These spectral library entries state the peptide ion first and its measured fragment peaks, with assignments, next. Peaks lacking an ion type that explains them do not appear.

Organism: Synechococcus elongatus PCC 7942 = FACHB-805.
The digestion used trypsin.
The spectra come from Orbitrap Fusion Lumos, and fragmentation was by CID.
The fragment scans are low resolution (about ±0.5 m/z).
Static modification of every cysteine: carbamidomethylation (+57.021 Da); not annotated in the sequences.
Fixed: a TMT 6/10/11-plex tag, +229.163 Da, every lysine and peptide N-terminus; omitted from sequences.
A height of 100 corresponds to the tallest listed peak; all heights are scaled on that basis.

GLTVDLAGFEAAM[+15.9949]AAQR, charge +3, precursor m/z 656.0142
303.11 | 31 <y2+>
374.21 | 27 <y3+>
445.26 | 33 <y4+>
446.32 | 6 <y4+ iso1>
450.38 | 17 <b7++>
478.89 | 22 <b8++>
505.71 | 7 <y9++>
543.32 | 12 <b9-H2O++>
552.41 | 41 <b9++>
592.28 | 26 <y5+>
593.35 | 6 <y5+ iso1>
616.84 | 34 <b10++>
626.33 | 8 <y12++>
646.38 | 13 <y6-NH3+>
647.47 | 7 <y6-NH3+ iso1>
663.34 | 26 <y6+>
664.29 | 6 <y6+ iso1>
687.98 | 45 <b12++>
715.42 | 8 <b5+>
734.35 | 31 <y7+>
735.32 | 11 <y7+ iso1>
761.33 | 31 <b13++>
797.06 | 100 <b14++>
828.60 | 14 <b6+>
832.70 | 74 <b15++>
863.45 | 20 <y8+>
899.52 | 33 <b7+>
900.61 | 15 <b7+ iso1>
956.55 | 28 <b8+>
957.51 | 14 <b8+ iso1>
1067.55 | 6 <y10+>
1103.74 | 8 <b9+>
Match confidence: 0.99